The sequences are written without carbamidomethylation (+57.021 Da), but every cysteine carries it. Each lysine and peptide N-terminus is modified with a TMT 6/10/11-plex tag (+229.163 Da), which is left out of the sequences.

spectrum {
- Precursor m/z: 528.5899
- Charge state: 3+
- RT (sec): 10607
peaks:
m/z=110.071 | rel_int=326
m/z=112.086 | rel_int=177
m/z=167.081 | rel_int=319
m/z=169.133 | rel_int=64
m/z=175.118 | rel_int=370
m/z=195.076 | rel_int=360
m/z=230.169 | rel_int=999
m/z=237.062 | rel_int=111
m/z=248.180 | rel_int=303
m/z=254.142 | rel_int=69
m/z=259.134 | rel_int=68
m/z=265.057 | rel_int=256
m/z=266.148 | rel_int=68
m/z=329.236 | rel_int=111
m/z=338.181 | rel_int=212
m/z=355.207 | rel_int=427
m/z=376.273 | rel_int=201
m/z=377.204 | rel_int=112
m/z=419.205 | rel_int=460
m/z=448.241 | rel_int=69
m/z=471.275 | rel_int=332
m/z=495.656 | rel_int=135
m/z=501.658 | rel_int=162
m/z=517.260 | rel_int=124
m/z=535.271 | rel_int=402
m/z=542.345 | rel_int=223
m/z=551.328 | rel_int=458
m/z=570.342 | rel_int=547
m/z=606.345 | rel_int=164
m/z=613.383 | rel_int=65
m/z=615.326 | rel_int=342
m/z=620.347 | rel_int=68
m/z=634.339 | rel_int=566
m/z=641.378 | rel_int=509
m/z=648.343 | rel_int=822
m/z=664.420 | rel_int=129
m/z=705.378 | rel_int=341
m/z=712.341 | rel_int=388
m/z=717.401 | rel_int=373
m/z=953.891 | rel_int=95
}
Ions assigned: cleaved tag 230.169, b4 634.339, b4-64 570.342, b5-64 641.378, y3 419.205, y5-64 551.328, y3-64 355.207, b3 535.271, y1 175.118, y5 615.326, b5 705.378, b3-64 471.275, immonium R-17 112.086, a4 606.345, b3-18 517.260, b1 377.204, b2 448.241
Likeliest peptide: M[+15.9949]ASVAPS[+79.9663]PVPM[+15.9949]R - 0.99
Modified residues: oxidation on M1, phosphorylation on S7 and oxidation on M11
Elemental formula: C61[13C]4H112N16[15N]O22PS2
Calculated mass: 1582.7451 Da
Source protein: 1,3-beta-glucan synthase (CHLRE_13g574900v5, A0A2K3CZX6)
Taxon: Chlamydomonas reinhardtii
Observed mass: 1582.748 Da

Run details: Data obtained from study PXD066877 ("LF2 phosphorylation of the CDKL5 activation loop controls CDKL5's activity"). Taxon: Chlamydomonas reinhardtii. Recorded for this sample: method: TMT 6-plex, Q Exactive Plus. The enzyme used for digestion was trypsin. Fragmentation method: HCD.